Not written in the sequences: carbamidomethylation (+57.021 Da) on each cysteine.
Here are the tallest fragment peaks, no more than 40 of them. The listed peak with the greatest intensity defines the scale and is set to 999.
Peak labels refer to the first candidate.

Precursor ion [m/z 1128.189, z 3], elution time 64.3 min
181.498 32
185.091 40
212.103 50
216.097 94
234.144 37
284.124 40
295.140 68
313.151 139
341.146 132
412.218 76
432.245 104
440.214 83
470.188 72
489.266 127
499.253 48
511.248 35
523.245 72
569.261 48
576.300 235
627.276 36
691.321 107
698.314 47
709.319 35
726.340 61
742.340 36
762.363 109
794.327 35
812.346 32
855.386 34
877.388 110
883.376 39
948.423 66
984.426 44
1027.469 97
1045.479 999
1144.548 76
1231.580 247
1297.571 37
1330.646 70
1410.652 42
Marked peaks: 234.14 (y2) | 432.25 (y4) | 489.27 (y5) | 576.30 (y6) | 691.32 (y7) | 762.36 (y8) | 877.39 (y9) | 948.42 (y10) | 1045.48 (y11) | 523.25 (y11^2+) | 1144.55 (y12) | 1231.58 (y13) | 1330.65 (y14) | 216.10 (b2) | 627.28 (b6) | 726.34 (b7) | 855.39 (b8) | 984.43 (b9) | 1297.57 (b12) | 1410.65 (b13) | 1027.47 (y11-H2O) | 709.32 (b7-NH3) | 185.09 (int SP) | 212.10 (int PN) | 284.12 (int PAD) | 295.14 (int PSQ-H2O) | 313.15 (int PSQ) | 341.15 (int PNE) | 412.22 (int PSQV) | 440.21 (int PNEV) | 470.19 (int PADAD) | 499.25 (int PSQVS)
Plausible peptides:
1. TNAPNEVEEGQQLGADSPSQVSVPADADSGPTSK (very strong)
Cleavages seen: 19 of 33
Source protein: Perforin-like protein PLP1 (PLP1, S8F8Y9)
Protein positions: 1113-1146
Neutral mass: 3381.545 Da

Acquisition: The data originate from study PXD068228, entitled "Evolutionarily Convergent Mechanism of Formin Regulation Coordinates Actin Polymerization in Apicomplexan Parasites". Taxonomy: Toxoplasma gondii ME49. Sample conditions: strain: ME49; extract: in-gel tryptic digest. Protein cleavage by trypsin. Analysis was carried out on Orbitrap Eclipse.